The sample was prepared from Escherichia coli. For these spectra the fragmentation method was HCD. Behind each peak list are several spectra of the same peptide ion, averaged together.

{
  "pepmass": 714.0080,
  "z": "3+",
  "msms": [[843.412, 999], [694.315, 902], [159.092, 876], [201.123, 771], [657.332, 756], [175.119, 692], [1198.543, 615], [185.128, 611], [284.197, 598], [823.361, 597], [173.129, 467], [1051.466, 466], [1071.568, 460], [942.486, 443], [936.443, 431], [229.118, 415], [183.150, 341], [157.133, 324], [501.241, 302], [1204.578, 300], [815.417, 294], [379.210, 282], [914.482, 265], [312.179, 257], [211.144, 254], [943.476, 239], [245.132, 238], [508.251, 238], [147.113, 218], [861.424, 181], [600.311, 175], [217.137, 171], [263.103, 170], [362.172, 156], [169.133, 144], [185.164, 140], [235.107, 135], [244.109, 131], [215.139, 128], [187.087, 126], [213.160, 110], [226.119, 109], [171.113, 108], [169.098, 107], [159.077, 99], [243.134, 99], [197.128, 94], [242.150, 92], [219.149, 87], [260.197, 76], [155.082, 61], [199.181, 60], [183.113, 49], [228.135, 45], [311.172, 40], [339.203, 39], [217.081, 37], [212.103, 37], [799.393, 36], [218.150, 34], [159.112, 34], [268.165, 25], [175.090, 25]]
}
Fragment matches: 175.119 = y1 +R; 379.210 = y3 +GF; 508.251 = y4 +E; 694.315 = y6 +GE; 823.361 = y7 +E; 936.443 = y8 +L; 1051.466 = y9 +D; 1198.543 = y10 +F; 501.241 = b5; 600.311 = b6 +V; 657.332 = b7 +G; 843.412 = b8 +W; 942.486 = b9 +V; 1204.578 = b11 +FD; 815.417 = a8; 914.482 = a9; 159.077 = int. TG; 201.123 = int. DL-CO; 215.139 = int. LE-CO; 229.118 = int. DL; 235.107 = int. FD-CO; 243.134 = int. LE; 244.109 = int. GW; 263.103 = int. FD; 362.172 = int. VFD; 159.092 = Imm-W; 943.476 = b9 M+1
Plausible peptides:
1. RTGADVGWVFDLEGEEGFR, confident
Modified residues: none
Calculated monoisotopic mass: 2139.0021 Da
Cleavages seen: 12 of 18